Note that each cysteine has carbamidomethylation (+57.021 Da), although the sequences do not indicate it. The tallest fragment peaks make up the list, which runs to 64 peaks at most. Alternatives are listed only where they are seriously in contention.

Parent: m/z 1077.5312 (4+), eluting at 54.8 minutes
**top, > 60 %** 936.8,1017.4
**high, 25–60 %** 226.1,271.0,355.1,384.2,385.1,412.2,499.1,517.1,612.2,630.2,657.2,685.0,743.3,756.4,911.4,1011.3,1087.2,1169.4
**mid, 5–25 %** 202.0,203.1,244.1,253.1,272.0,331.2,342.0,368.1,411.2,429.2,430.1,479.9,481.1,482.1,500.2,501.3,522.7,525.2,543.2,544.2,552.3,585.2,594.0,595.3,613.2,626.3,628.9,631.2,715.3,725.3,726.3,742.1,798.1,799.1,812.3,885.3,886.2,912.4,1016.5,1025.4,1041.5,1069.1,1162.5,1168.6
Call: NSSIDILSVSDQPQEGITSYSTLGLSDHSINYEVNGTPLR (0.90)
Modified residues: none; Chemical formula: C184H292N50O69; Error: +1.9 ppm; Explained intensity: 40%; Backbone bonds with an ion: 13 of 39; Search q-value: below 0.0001; Protein: Immunity protein YqcF (yqcF, P45941); Location: 33-72; Precursor neutral mass: 4306.096 Da
Peak identities: 202.0 b2; 271.0 b3-H2O or y2-NH3; 368.1 y3-NH3; 385.1 y3; 499.1 b5-H2O; 517.1 b5; 525.2 y5-H2O; 543.2 y5; 612.2 b6-H2O; 630.2 b6; 631.2 b6+i; 657.2 y6; 715.3 a7; 725.3 b7-H2O or y20(3+); 743.3 b7; 756.4 y7; 812.3 b8-H2O; 885.3 y8; 886.2 y8+i; 911.4 b9-H2O; 1016.5 b10; 1087.2 y20(2+); 1162.5 y10; 1168.6 y21(2+)

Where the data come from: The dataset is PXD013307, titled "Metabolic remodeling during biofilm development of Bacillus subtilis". Sample: Bacillus subtilis subsp. subtilis NCIB 3610 = ATCC 6051 = DSM 10. Proteins were subjected to digestion with trypsin. The spectra were recorded with HCD fragmentation. Fragment tolerance: 0.5 m/z.